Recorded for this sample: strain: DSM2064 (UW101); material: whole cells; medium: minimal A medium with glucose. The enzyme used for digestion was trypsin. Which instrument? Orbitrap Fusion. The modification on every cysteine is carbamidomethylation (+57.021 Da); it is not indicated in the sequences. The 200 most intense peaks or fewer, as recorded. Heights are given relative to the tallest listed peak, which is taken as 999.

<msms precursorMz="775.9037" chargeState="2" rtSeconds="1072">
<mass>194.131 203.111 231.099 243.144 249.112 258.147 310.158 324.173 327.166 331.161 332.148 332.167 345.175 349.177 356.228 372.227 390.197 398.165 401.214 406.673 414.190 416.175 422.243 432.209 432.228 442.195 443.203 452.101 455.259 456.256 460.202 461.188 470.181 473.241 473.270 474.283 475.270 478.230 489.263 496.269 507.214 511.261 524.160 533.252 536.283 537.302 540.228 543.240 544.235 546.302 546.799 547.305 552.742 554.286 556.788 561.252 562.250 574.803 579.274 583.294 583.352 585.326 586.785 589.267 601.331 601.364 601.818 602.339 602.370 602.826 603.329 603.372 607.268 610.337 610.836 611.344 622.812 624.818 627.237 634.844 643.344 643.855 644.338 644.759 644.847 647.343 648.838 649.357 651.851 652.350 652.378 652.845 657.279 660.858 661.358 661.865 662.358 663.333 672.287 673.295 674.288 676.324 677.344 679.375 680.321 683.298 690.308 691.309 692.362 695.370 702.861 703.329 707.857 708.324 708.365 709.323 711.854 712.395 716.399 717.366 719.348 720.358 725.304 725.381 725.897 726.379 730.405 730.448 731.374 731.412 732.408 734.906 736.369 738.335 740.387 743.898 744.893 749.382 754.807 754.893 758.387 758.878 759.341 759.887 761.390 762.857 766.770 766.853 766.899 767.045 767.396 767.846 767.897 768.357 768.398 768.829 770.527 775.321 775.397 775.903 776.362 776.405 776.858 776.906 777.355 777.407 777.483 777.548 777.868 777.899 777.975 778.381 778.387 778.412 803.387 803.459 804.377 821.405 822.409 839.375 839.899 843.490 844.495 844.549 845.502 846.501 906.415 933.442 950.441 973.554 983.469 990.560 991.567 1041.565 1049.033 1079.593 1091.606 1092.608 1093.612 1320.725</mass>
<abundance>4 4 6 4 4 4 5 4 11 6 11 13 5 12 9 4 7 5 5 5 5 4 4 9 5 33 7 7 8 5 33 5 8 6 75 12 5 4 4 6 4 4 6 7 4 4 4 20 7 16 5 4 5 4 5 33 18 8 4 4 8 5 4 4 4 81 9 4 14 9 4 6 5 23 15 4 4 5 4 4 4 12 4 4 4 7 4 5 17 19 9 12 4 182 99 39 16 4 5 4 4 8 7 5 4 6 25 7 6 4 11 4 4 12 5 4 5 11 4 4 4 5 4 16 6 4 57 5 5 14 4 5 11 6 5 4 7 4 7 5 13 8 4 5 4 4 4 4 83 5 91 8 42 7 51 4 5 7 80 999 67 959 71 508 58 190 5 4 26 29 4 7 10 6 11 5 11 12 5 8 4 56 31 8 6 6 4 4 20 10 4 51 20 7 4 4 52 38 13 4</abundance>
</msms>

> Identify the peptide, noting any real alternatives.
{"TETQTFLEKPTQK": "99%"}

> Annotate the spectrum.
473.270 y4 | 601.364 y5 | 730.405 y6 | 843.490 y7 | 422.243 y7++ | 990.560 y8 | 1091.606 y9 | 546.302 y9++ | 610.337 y10++ | 1320.725 y11 | 660.858 y11++ | 725.381 y12++ | 231.099 b2 | 332.148 b3 | 460.202 b4 | 561.252 b5 | 708.324 b6 | 821.405 b7 | 950.441 b8 | 702.861 b12++ | 258.147 y2-NH3 | 455.259 y4-H2O | 583.352 y5-H2O | 712.395 y6-H2O | 537.302 y9-H2O++ | 601.331 y10-H2O++ | 601.818 y10-NH3++ | 651.851 y11-H2O++ | 652.350 y11-NH3++ | 442.195 b4-H2O | 543.240 b5-H2O | 690.308 b6-H2O | 803.387 b7-H2O | 804.377 b7-NH3 | 432.209 a4 | 533.252 a5 | 680.321 a6 | 766.899 p-H2O++ | 767.396 p-NH3++ | 775.903 p++ | 327.166 int. PTQ | 331.161 int. TQT | 478.230 int. TQTF | 443.203 b4-H2O iso1 | 546.799 y9++ iso1 | 547.305 y9++ iso2 | 562.250 b5 iso1 | 602.370 y5 iso1 | 603.372 y5 iso2 | 610.836 y10++ iso1 | 661.358 y11++ iso1 | 661.865 y11++ iso2 | 691.309 b6-H2O iso1 | 709.323 b6 iso1 | 731.412 y6 iso1 | 732.408 y6 iso2 | 767.897 p-NH3++ iso1 | 768.398 p-NH3++ iso2 | 776.405 p++ iso1 | 776.906 p++ iso2 | 777.407 p++ iso3 | 822.409 b7 iso1 | 844.495 y7 iso1 | 845.502 y7 iso2 | 846.501 y7 iso3 | 991.567 y8 iso1 | 1092.608 y9 iso1 | 1093.612 y9 iso2